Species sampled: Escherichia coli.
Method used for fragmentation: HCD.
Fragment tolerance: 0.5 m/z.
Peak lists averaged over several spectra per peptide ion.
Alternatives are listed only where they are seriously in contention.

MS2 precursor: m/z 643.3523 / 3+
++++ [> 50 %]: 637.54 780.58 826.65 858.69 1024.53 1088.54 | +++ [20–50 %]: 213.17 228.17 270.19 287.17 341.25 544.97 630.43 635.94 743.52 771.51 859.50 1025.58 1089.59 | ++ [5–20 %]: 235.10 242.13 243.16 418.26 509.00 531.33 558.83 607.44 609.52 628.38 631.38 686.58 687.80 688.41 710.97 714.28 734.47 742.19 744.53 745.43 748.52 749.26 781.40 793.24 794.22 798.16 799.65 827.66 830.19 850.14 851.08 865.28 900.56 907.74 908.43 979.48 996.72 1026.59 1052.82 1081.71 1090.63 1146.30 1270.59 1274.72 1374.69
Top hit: IVGVGQTGKPM[Oxidation]VDVIGWR
How sure: 99%
Mods: oxidation on M11; Elemental formula: C86H142N24O24S; Monoisotopic mass: 1927.0350 Da; Order not fixed by the main ion series: G5-Q6, T7-K9, P10-V12, G16-R18
Annotation: [(213.17, "b2"), (242.13, "a3"), (270.19, "b3"), (341.25, "a4"), (418.26, "y3"), (531.33, "y4"), (544.97, "y9(2+)"), (630.43, "y5"), (631.38, "y5 isotope"), (687.80, "y12(2+)"), (745.43, "y6"), (771.51, "y14-18(2+)"), (780.58, "y14(2+)"), (830.19, "y15(2+)"), (858.69, "y16(2+)"), (908.43, "y17(2+)"), (1088.54, "y9"), (1089.59, "y9 isotope"), (1270.59, "a13"), (1374.69, "y12")]